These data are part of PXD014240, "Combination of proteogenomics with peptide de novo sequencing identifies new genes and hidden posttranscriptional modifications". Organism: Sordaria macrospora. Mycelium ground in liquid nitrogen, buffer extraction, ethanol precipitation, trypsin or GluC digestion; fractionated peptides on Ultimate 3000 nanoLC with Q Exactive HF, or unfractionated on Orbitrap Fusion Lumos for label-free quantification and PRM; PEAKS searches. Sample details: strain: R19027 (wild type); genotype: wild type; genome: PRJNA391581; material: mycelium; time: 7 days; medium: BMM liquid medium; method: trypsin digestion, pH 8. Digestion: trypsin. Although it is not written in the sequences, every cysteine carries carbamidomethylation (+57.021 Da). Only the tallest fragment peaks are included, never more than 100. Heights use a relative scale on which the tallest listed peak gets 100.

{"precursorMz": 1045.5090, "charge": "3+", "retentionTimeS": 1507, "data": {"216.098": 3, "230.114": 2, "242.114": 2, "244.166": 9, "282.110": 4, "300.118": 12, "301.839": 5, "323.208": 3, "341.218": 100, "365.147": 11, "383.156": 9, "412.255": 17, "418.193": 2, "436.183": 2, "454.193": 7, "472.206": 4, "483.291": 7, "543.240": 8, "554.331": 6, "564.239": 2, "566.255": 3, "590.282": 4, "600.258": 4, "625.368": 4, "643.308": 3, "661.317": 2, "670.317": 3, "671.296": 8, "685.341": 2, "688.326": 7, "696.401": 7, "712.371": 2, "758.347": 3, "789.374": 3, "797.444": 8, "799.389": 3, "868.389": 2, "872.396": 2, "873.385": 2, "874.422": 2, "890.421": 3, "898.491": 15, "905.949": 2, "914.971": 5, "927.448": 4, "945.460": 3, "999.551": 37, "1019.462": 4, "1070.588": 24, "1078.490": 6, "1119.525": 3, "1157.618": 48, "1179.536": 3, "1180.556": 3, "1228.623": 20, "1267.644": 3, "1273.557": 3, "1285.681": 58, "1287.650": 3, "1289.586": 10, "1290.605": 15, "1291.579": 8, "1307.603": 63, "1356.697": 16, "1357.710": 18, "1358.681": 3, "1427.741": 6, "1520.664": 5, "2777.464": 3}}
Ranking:
1) TTNTTTKDTNTQPDSTAAGASATTTAAAAAPPK - 99%
Modified residues: none
Calculated mass: 3133.5011 Da
Bonds covered: 19 of 32
Protein: Pre-mRNA-splicing factor 18 (SMACR_02268, A0A8S8ZFM8)
Taxon: Sordaria macrospora
Peaks accounted for:
internal TN: 216.10
internal TQ: 230.11
y2: 244.17
b3-17: 300.12
y3-18: 323.21
y3: 341.22
y4: 412.26
b4: 418.19
internal PDSTA: 472.21
y5: 483.29
internal PDSTAA: 543.24
y6: 554.33
b11^2: 590.28
y7: 625.37
y8: 696.40
y9: 797.44
y10: 898.49
y21-17^2: 905.95
y11: 999.55
y12: 1070.59
b10: 1078.49
y13: 1157.62
b11: 1179.54
y15-18: 1267.64
y15: 1285.68
b12-18: 1289.59
b12-17: 1290.61
b12: 1307.60
y16: 1356.70
y16+i: 1357.71
y17: 1427.74